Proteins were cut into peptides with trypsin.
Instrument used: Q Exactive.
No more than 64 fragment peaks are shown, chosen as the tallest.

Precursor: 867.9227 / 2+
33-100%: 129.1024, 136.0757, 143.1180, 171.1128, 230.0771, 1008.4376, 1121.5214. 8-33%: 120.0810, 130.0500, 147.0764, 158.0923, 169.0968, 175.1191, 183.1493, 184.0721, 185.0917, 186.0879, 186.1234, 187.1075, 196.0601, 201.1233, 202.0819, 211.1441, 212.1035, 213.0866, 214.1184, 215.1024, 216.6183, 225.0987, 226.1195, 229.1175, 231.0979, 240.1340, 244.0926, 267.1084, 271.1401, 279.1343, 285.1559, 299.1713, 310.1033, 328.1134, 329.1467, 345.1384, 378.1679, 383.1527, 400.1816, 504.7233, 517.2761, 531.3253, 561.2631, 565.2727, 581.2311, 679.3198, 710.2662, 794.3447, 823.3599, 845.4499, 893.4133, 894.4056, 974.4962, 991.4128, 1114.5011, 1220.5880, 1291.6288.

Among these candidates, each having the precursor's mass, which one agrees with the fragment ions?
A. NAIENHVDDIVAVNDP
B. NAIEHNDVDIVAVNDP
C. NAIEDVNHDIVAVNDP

B
How many b and y ions does each candidate match? 12 for A, 14 for B and 11 for C.

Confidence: highly likely
Peak labels: 158.0923 = a2, 186.0879 = b2, 213.0866 = y2-18, 231.0979 = y2, 285.1559 = int AVN, 299.1713 = b3, 328.1134 = y3-17, 329.1467 = int NDV, 345.1384 = y3, 400.1816 = int AVND, 504.7233 = b9^2+, 561.2631 = b10^2+, 565.2727 = b5, 679.3198 = b6, 794.3447 = b7, 893.4133 = b8, 991.4128 = b9-17, 1008.4376 = b9, 1121.5214 = b10, 1220.5880 = b11, 1291.6288 = b12